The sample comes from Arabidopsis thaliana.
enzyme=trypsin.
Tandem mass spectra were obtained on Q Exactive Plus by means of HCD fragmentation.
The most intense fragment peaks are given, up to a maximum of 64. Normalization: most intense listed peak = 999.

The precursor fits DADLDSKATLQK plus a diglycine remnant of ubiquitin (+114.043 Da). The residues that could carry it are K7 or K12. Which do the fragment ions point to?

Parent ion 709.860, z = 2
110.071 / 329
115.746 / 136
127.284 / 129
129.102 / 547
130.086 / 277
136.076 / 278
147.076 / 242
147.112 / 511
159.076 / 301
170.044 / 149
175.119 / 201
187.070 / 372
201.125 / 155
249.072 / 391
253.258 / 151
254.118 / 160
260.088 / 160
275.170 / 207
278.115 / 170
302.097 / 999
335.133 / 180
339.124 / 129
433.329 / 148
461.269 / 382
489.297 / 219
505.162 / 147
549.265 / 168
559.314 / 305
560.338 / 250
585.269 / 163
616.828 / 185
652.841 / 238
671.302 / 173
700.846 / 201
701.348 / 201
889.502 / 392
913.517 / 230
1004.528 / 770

The modification lies on K7, hence DADLDSK(+114.04)ATLQK. The fragment evidence, y1 at 147.112, y4 at 489.297 and y5 at 560.338, agrees with K7 but not with K12.

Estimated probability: 99%
Ion assignments: 129.102 [y1-H2O] | 130.086 [y1-NH3] | 147.112 [y1] | 159.076 [a2] | 187.070 [b2] | 275.170 [y2] | 302.097 [b3] | 489.297 [y4] | 559.314 [y9++] | 560.338 [y5] | 616.828 [y10++] | 700.846 [precursor-H2O++] | 701.348 [precursor-NH3++] | 889.502 [y7] | 1004.528 [y8]